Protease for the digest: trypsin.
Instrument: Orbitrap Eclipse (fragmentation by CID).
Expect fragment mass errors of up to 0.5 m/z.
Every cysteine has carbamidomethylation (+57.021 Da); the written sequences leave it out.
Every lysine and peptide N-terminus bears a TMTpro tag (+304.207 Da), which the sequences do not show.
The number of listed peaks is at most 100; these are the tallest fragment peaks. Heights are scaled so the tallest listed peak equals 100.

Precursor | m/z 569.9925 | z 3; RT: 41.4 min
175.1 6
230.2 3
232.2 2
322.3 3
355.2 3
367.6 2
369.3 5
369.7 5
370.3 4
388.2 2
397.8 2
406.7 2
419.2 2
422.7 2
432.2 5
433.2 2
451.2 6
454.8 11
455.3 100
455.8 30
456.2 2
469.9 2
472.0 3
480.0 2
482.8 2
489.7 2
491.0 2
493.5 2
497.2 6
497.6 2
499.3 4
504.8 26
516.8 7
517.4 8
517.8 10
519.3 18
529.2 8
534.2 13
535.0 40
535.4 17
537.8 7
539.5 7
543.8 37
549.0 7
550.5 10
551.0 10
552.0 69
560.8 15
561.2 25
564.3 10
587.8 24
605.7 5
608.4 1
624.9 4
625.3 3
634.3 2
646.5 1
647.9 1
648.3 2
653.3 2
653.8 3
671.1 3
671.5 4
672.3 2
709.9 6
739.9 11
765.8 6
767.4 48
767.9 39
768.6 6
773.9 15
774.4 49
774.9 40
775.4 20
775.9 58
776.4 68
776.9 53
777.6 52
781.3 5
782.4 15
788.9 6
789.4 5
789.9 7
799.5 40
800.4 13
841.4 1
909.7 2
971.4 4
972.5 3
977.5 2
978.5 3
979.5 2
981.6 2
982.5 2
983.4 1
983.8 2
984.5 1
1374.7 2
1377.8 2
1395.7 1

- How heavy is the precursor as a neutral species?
  The expression (m/z − 1.00728) × 3 evaluates to 1706.956 Da.

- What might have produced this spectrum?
  KGDQPNGLDR
Match confidence: 99%

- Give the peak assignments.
  455.3 = b3++; 767.4 = b9++; 799.5 = y7; 519.3 = b4++; 782.4 = y7-NH3; 800.4 = y7 iso1; 564.3 = precursor-H2O+++; 709.9 = b8++; 175.1 = y1; 369.3 = b1++; 971.4 = y9; 671.5 = y6; 624.9 = b6++; 972.5 = y9 iso1; 397.8 = b2++; 909.7 = b3